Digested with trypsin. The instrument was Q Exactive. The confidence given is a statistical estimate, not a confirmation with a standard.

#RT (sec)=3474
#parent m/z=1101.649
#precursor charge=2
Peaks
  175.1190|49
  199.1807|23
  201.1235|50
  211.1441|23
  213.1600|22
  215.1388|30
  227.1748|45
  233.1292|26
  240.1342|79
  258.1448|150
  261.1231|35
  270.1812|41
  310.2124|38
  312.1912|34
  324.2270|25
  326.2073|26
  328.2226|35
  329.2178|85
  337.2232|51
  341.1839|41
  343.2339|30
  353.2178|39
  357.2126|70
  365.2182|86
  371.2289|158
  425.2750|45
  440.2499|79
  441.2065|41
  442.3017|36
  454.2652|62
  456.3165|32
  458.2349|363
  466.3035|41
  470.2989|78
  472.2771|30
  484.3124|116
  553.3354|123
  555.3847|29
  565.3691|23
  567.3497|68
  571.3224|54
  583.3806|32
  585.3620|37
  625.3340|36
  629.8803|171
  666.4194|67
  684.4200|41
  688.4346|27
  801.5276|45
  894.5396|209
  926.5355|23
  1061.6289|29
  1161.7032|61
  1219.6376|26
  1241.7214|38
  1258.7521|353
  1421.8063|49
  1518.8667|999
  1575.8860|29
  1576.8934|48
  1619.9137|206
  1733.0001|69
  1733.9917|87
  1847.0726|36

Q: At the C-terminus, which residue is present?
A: R, arginine.

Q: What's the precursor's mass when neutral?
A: From (m/z − 1.00728) × 2 we get 2201.283 Da.

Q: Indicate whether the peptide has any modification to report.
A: No modification to report.

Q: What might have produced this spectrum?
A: VTGVLLTPYPPGIPLLIPGER
Conf.: 0.99
Other possibilities: none close

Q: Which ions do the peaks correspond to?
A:
y4: 458.2349
y12: 1258.7521
y8: 894.5396
y15: 1619.9137
y12^2+: 629.8803
int(TGVL): 371.2289
b3: 258.1448
y16 13C: 1733.9917
int(PPGI): 365.2182
a4: 329.2178
b3-H2O: 240.1342
b5: 470.2989
b4: 357.2126
y16: 1733.0001
b7-H2O: 666.4194
y11: 1161.7032
y5: 571.3224
b2: 201.1235
y1: 175.1190
y13: 1421.8063
int(LL): 227.1748
int(LLTP): 425.2750
int(GVL): 270.1812
y4-NH3: 441.2065
y12-NH3: 1241.7214
int(LLT-H2O): 310.2124
a5: 442.3017
int(PYPPGI): 625.3340
int(PY): 261.1231
int(LLT): 328.2226
int(LTP): 312.1912
b6: 583.3806
int(LT): 215.1388
a6: 555.3847
int(PY-CO): 233.1292
int(IPL): 324.2270
int(LL-CO): 199.1807
b9-H2O: 926.5355
int(IP): 211.1441
b6-H2O: 565.3691
int(VL): 213.1600

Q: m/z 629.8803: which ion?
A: m/z 629.8803 is identified as y12^2+, representing the last 12 residues (PPGIPLLIPGER), charge 2+.

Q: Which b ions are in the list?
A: b2, b3, b4, b5 and b6.